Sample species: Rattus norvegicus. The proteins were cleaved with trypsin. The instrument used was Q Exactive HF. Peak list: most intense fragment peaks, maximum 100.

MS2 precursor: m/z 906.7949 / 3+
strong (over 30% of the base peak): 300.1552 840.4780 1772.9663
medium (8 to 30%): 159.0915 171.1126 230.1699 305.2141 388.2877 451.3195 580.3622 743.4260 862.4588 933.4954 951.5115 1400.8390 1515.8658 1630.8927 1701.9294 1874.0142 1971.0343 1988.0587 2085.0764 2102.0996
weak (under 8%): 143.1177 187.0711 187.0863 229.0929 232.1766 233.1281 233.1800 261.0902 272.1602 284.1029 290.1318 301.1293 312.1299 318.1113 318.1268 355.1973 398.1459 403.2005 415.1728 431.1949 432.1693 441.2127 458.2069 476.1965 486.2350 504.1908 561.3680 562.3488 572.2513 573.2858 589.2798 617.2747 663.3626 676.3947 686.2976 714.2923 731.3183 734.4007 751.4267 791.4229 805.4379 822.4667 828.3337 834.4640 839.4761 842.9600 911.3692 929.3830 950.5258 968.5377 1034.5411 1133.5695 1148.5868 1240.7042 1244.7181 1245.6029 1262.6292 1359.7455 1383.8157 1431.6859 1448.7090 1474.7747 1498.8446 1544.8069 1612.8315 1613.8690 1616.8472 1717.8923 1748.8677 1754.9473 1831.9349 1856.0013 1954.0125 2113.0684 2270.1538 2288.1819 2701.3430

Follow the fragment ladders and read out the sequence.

Precursor m/z 906.7949 at 3+ works out to 2717.363 Da neutral mass.

From the C-terminus, the y series, with water plus one proton (19.018) as its origin:
y1 451.3195: +432.3017 = K(+304.21)
y2 580.3622: +129.0427 = E
y3 743.4260: +163.0638 = Y
y4 840.4780: +97.0520 = P
y5 968.5377: +128.0597 = Q
y6 1400.8390: +432.3013 = K(+304.21)
y7 1515.8658: +115.0268 = D
y8 1630.8927: +115.0269 = D
y9 1701.9294: +71.0367 = A
y10 1772.9663: +71.0369 = A
y11 1874.0142: +101.0479 = T
y12 1988.0587: +114.0445 = N
y13 2102.0996: +114.0409 = N
y14 2288.1819: +186.0823 = W
MH+ minus the last y ion: 430.19 = a stretch of undetermined residues

b ions read from the N-terminal end; the starting point is a proton (1.007):
b2 171.1126: +170.1053 = perhaps A + V, or G + L/I (order unknown)
b3 300.1552: +129.0426 = E
b4 431.1949: +131.0397 = M
b5 617.2747: +186.0798 = W
b6 731.3183: +114.0436 = N

Sequence with mass gaps: {170.1053}EMWNNTAADDK[TMTpro]QPYEK[TMTpro].

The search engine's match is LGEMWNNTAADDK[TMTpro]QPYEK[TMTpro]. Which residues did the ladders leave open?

Gap 170.1053 -> LG (170.106)
The whole peptide comes to 2717.362 Da, against 2717.363 measured.

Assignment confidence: 99%
Peaks accounted for: y1 = 451.3195, y2 = 580.3622, y3 = 743.4260, y4 = 840.4780, y5 = 968.5377, y6 = 1400.8390, y7 = 1515.8658, y8 = 1630.8927, y9 = 1701.9294, y10 = 1772.9663, y11 = 1874.0142, y12 = 1988.0587, y13 = 2102.0996, y14 = 2288.1819, b2 = 171.1126, b3 = 300.1552, b4 = 431.1949, b5 = 617.2747, b6 = 731.3183, y2-H2O = 562.3488, y4-H2O = 822.4667, y5-H2O = 950.5258, y5-NH3 = 951.5115, y6-NH3 = 1383.8157, y7-NH3 = 1498.8446, y8-NH3 = 1613.8690, y9-NH3 2+ = 842.9600, y10-H2O = 1754.9473, y11-H2O = 1856.0013, y12-NH3 = 1971.0343, y13-NH3 = 2085.0764, y14-H2O = 2270.1538, b6-NH3 = 714.2923, b7-NH3 = 828.3337, b8-NH3 = 929.3830, a2 = 143.1177, a3 = 272.1602, a4 = 403.2005, a5 = 589.2798, GE internal = 187.0711, NN internal = 229.0929, EM internal = 261.0902, MW-CO internal = 290.1318, WN internal = 301.1293, GEM internal = 318.1113, MW internal = 318.1268, WNN internal = 415.1728, MWN internal = 432.1693, GEMW internal = 504.1908, K[TMTpro]Q internal = 561.3680, DDK[TMTpro] internal = 663.3626, DK[TMTpro]Q internal = 676.3947, ADDK[TMTpro] internal = 734.4007, DDK[TMTpro]Q internal = 791.4229, imm. W = 159.0915, cleaved tag = 305.2141